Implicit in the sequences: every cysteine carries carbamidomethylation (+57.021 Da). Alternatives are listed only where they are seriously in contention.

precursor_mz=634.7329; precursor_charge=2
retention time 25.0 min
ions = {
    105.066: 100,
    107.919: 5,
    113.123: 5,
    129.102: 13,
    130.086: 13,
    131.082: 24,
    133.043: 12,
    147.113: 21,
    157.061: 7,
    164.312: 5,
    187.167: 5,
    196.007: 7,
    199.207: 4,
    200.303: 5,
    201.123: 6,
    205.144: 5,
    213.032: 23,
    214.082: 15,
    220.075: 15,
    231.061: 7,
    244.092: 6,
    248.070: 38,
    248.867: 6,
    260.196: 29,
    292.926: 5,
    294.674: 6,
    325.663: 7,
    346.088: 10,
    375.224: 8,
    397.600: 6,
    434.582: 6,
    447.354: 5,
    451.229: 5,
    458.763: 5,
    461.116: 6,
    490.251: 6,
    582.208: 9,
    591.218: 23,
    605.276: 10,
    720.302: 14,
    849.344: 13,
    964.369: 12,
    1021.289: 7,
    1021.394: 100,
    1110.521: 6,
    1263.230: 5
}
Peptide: SCGDEDDDDLK
Probability correct: 99%
Other possibilities: none close
Mods: only the fixed ones; Elemental formula: C47H73N13O26S; Calculated mass: 1267.4510 Da; Precursor error: +0.2 ppm; Share of listed intensity explained: 55%; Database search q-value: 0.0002; Organism: Brugia malayi; Order taken from the database: none
Fragment matches: y1 (147.113) | y2 (260.196) | y3 (375.224) | y4 (490.251) | y5 (605.276) | y6 (720.302) | y7 (849.344) | y8 (964.369) | y9 (1021.394) | y10 2+ (591.218) | b2 (248.070) | y1-H2O (129.102) | y1-NH3 (130.086) | y10-H2O 2+ (582.208) | a2 (220.075) | internal DD (231.061) | internal DDD (346.088) | internal DDDD (461.116) | imm. C(cam) (133.043)

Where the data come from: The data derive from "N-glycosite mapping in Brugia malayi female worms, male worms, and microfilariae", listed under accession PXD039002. Sample: Brugia malayi. Protein digestion was performed with trypsin. The spectra were recorded on Q Exactive.